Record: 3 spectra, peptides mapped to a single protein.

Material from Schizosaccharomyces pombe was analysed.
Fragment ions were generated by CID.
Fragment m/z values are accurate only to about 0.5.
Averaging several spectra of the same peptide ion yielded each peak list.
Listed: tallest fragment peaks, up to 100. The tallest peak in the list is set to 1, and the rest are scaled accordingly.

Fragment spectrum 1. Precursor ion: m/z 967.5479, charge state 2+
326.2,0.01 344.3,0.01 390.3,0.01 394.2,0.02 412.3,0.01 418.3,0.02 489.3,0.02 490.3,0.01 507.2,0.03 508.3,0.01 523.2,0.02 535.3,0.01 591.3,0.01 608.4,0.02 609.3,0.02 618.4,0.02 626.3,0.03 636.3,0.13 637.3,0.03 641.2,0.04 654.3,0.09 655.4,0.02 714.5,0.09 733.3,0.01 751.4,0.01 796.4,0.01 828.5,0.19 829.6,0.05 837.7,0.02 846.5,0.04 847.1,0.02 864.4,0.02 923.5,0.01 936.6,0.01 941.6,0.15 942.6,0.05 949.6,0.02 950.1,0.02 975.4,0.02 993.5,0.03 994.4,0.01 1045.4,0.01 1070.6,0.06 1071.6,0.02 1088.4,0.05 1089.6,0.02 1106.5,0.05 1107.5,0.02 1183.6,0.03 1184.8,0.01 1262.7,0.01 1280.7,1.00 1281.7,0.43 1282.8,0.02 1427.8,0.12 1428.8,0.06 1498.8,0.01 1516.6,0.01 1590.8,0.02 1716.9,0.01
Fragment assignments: 828.5 = y8, 941.6 = y9 +L, 1070.6 = y10 +E, 1183.6 = y11 +L, 1280.7 = y12 +P, 1427.8 = y13 +F, 714.5 = y13^2, 507.2 = b4, 654.3 = b5 +F, 864.4 = b7 +PL, 993.5 = b8 +E, 1106.5 = b9 +L, 1716.9 = b15, 636.3 = b5-18, 1088.4 = b9-18, 1498.8 = b13-18, 626.3 = a5, 637.3 = b5-18 iso1, 655.4 = b5 iso1, 829.6 = y8 iso1, 942.6 = y9 iso1, 994.4 = b8 iso1, 1071.6 = y10 iso1, 1089.6 = b9-18 iso1, 1107.5 = b9 iso1, 1281.7 = y12 iso1, 1428.8 = y13 iso1
Top candidate: LETYFPLELPLTVTVAK
Probability correct: 0.99
Alternatives: nothing close

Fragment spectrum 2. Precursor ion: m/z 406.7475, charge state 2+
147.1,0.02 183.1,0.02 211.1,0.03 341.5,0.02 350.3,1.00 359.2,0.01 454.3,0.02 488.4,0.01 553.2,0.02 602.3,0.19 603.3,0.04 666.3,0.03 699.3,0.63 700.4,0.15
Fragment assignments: 147.1 = y1 +K, 359.2 = y3 +LV, 602.3 = y5 +NE, 699.3 = y6 +P, 350.3 = y6^2, 211.1 = b2 +IP, 666.3 = b6, 183.1 = a2, 603.3 = y5 iso1, 700.4 = y6 iso1
Top candidate: IPNELVK
Probability correct: 0.99
Alternatives: nothing close

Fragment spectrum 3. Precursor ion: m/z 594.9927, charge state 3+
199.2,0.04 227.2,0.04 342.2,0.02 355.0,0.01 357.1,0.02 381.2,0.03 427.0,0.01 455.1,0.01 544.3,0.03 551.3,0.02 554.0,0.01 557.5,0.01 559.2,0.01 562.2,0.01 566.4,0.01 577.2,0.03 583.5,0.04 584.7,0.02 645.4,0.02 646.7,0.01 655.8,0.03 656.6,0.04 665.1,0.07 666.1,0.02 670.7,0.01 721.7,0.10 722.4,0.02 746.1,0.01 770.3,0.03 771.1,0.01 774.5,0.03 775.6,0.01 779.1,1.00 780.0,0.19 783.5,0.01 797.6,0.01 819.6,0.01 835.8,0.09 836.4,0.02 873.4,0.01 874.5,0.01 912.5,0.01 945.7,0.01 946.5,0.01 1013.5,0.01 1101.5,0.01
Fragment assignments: 381.2 = y3 +PHK, 544.3 = y4 +Y, 774.5 = y6 +ET, 665.1 = y11^2, 721.7 = y12^2 +L, 779.1 = y13^2 +D, 835.8 = y14^2 +L, 227.2 = b2 +LL, 342.2 = b3 +D, 583.5 = b5 +LQ, 655.8 = y11-18^2, 199.2 = a2, 775.6 = y6 iso1
Top candidate: LLDLQVDLVETYPHK
Probability correct: 0.99
Alternatives: nothing close

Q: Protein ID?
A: Putative glutathione S-transferase C1183.02 (SPCC1183.02, O74830).

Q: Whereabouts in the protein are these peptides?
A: LLDLQVDLVETYPHK (24-38), IPNELVK (144-150), LETYFPLELPLTVTVAK (203-219).

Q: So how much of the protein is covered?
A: 39 of the 220 residues, or 18%.